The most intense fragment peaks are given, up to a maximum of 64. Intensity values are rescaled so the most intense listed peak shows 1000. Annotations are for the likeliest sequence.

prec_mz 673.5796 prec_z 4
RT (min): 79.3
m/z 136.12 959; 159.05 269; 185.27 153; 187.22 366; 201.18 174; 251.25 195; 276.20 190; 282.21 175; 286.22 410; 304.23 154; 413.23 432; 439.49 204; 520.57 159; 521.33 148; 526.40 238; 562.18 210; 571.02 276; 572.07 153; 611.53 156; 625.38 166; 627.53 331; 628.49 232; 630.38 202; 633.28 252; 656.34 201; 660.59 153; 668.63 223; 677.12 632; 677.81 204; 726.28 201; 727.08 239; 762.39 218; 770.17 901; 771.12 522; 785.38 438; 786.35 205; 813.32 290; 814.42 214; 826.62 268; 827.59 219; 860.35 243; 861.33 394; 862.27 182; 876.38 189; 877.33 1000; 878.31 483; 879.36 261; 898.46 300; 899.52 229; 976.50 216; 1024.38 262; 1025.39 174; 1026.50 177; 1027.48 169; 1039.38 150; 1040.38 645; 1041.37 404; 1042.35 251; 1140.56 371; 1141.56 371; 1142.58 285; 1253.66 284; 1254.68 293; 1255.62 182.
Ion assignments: no ion series assigned
Plausible peptides: not identified
Neutral mass: 2690.289 Da

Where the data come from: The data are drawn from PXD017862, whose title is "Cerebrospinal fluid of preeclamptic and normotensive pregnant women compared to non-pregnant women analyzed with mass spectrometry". The sample was prepared from Homo sapiens. Experimental condition: material: cerebrospinal fluid. Enzyme used for proteolysis: trypsin. Run on Orbitrap Fusion Lumos, fragmented with HCD. Low-resolution MS/MS; allow 0.5 m/z on fragment masses.